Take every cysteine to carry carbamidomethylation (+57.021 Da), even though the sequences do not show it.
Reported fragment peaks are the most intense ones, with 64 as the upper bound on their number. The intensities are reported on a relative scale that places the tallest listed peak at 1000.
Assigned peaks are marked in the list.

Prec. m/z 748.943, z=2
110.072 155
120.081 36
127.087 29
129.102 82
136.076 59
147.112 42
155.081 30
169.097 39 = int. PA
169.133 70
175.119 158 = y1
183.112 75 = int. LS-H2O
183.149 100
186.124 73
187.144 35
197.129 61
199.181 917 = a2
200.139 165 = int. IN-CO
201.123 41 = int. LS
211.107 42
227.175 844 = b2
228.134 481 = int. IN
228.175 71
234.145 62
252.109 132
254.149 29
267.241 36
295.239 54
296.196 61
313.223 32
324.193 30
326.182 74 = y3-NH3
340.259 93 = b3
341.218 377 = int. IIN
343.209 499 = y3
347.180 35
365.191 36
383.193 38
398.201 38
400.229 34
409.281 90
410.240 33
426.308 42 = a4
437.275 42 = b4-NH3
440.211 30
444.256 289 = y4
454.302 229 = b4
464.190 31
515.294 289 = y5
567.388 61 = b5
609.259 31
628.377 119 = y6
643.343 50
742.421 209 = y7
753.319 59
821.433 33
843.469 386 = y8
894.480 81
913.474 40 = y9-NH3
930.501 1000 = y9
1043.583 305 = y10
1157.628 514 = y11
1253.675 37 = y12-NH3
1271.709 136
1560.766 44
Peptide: LIINLSTNLATPAR
Reliability: 99%
Elemental formula: C66H117N19O20; Calculated mass: 1495.8722 Da; Bonds covered: 11 of 13; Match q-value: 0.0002; Measured neutral mass: 1495.871 Da

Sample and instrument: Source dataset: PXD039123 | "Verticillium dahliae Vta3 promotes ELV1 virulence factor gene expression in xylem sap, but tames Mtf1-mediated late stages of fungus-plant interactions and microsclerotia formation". Species of origin: Verticillium dahliae JR2. Conditions of this sample: strain: JR2; material: mycelium; medium: potato dextrose medium; time: 5 days growth; extract: GFP-Trap pull-down eluate. Digestion enzyme: trypsin. The measurements were made on Q Exactive HF. The software merged each recognised isotope cluster into one peak at charge 1.